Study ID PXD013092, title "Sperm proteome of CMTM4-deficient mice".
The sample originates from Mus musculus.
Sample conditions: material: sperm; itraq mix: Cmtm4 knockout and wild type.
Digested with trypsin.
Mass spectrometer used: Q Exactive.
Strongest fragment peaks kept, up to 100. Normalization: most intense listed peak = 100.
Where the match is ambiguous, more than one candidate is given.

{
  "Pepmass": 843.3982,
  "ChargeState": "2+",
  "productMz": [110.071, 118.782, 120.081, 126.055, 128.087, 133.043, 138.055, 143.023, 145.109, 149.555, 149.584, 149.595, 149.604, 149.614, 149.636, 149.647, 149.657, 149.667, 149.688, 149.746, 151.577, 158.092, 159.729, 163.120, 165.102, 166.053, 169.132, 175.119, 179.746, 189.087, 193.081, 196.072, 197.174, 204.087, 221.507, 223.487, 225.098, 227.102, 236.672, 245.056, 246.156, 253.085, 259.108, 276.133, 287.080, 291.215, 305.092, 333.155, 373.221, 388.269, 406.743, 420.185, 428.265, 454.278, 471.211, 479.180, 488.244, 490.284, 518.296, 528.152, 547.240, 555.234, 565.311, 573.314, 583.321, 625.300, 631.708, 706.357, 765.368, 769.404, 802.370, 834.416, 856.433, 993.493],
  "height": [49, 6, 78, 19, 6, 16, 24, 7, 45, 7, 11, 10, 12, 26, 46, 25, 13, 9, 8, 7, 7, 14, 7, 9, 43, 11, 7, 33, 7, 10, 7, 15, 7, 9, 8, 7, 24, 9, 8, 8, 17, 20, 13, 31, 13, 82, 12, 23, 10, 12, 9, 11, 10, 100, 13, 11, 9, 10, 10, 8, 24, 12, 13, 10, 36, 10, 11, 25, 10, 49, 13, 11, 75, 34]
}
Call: FQGSC(+57.02)LHSWEYK(+144.10)
Assignment confidence: 0.99
Formula: C74[13C]3H108N19[15N]O21S | Monoisotopic mass: 1684.7790 Da | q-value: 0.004 | Neutral mass: 1684.782 Da | Residues the ladder does not order: F1-Q2, C5-L6
Annotated peaks: 110.071 [imm(H)]; 120.081 [imm(F)]; 133.043 [imm(C(cam))]; 145.109 [tag ion]; 225.098 [internal HS]; 259.108 [b2-NH3]; 276.133 [b2]; 287.080 [internal GSC(+57.02)-H2O]; 291.215 [y1]; 305.092 [internal GSC(+57.02)]; 333.155 [b3]; 420.185 [b4]; 454.278 [y2]; 488.244 [y6-H2O++]; 565.311 [y3-H2O]; 583.321 [y3]; 625.300 [y8-NH3++]; 769.404 [y4]; 856.433 [y5]; 993.493 [y6]